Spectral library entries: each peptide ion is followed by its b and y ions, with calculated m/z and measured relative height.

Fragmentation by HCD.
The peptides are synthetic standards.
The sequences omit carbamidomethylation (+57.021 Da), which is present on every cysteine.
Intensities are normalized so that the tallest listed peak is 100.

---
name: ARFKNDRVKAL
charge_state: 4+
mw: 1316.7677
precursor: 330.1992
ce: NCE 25
MZ: [132.102,203.139,228.146,252.158,293.705,296.831,309.180,351.219,364.217,366.693,372.553,375.214,396.232,408.240,416.251,444.744,472.288,494.278,503.309,558.325]
relInt: [32,14,36,5,14,5,9,14,9,14,73,23,100,68,18,14,9,14,27,45]
assignment: ["y1","y2","b2","b4^2+","y5^2+","b7^3+","b5^2+","y6^2+","y9^3+","b6^2+","b9^3+","b3","b10^3+","y7^2+","y10^3+","b7^2+","y8^2+","b8^2+","b4","b9^2+"]

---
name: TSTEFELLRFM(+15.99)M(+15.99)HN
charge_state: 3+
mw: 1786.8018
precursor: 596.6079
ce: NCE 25
MZ: [133.061,189.087,270.120,290.135,419.177,434.184,490.726,547.268,611.789,685.323,686.334,711.259,749.844,759.852,800.368,843.884]
relInt: [2,34,2,1,3,4,5,9,18,64,5,1,42,2,100,22]
assignment: ["y1","b2","y2","b3","b4","y6^2+","y7^2+","y8^2+","y9^2+","y10^2+","b11^2+","y5","y11^2+","b12^2+","y12^2+","y13^2+"]

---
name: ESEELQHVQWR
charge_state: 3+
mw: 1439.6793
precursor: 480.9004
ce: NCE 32
MZ: [175.119,217.082,346.124,361.198,363.196,427.225,483.767,489.257,548.288,588.325,612.810,656.326,725.384,853.443,966.527]
relInt: [22,14,6,32,82,18,51,78,38,88,18,15,100,25,8]
assignment: ["y1","b2","b3","y2","y5^2+","y6^2+","y7^2+","y3","y8^2+","y4","y9^2+","y10^2+","y5","y6","y7"]

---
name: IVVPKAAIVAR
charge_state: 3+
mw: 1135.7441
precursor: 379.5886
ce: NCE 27
MZ: [175.119,213.160,246.156,345.224,364.742,413.269,458.309,462.803,512.337,529.346,600.383,679.450,728.478,825.531]
relInt: [3,15,3,10,13,100,8,31,8,14,42,2,14,16]
assignment: ["y1","b2","y2","y3","y7^2+","y8^2+","y4","y9^2+","y10^2+","y5","y6","b7","y7","y8"]